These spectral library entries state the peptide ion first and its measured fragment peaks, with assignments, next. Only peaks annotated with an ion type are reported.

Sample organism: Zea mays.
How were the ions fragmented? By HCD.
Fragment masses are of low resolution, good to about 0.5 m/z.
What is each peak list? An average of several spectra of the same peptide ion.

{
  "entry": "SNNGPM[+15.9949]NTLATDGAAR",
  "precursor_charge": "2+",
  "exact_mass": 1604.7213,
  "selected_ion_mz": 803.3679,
  "peak_mz": [202.10, 246.12, 489.25, 590.39, 591.23, 661.43, 774.42, 775.48, 857.48, 875.48, 876.52, 972.49, 989.54, 990.52, 1136.58],
  "RelativeIntensity": [233, 244, 267, 503, 72, 999, 940, 206, 125, 533, 186, 175, 626, 146, 114],
  "label": ["b2+", "y2+", "y5+", "y6+", "y6+ 13C", "y7+", "y8+", "y8+ 13C", "y9-H2O+", "y9+", "y9+ 13C", "y10-NH3+", "y10+", "y10+ 13C", "y11+"]
}
Estimated confidence: very strong

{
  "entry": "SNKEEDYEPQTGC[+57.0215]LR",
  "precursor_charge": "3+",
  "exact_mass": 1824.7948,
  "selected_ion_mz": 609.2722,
  "peak_mz": [136.01, 175.16, 416.29, 441.30, 459.30, 505.36, 506.35, 588.36, 606.45, 703.41, 704.39, 716.48, 717.43, 718.41, 734.50, 735.50, 831.54, 832.52, 866.42, 995.51],
  "RelativeIntensity": [367, 133, 523, 64, 86, 372, 87, 130, 863, 251, 74, 105, 241, 64, 351, 100, 999, 370, 161, 141],
  "label": ["immonium Y", "y1+", "y7++", "b4-H2O+", "b4+", "y4+", "y4+ 13C", "b5+", "y5+", "b6+", "b6+ 13C", "y6-H2O+", "y6-NH3+", "y6-NH3+ 13C", "y6+", "y6+ 13C", "y7+", "y7+ 13C", "b7+", "b8+"]
}
Estimated confidence: very strong

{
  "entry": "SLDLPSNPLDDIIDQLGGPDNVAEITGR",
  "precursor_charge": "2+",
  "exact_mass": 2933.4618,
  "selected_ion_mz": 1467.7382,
  "peak_mz": [175.18, 201.22, 232.20, 299.19, 316.29, 333.23, 429.30, 446.31, 575.40, 646.43, 647.44, 859.60, 974.69, 1071.62, 1128.74, 1129.71, 1185.67, 1186.62, 1253.80, 1298.79, 1299.80, 1409.88, 1410.93, 1426.88, 1541.84, 1542.98, 1654.95, 1656.01],
  "RelativeIntensity": [107, 92, 164, 173, 314, 252, 100, 204, 206, 317, 87, 396, 109, 274, 455, 101, 999, 226, 136, 457, 112, 198, 93, 165, 369, 137, 281, 126],
  "label": ["y1+", "b2+", "y2+", "b3-NH3+", "b3+", "y3+", "b4+", "y4+", "y5+", "y6+", "y6+ 13C", "y8+", "y9+", "y10+", "y11+", "y11+ 13C", "y12+", "y12+ 13C", "y24++", "y13+", "y13+ 13C", "y14-NH3+", "y14-NH3+ 13C", "y14+", "y15+", "y15+ 13C", "y16+", "y16+ 13C"]
}
Estimated confidence: very strong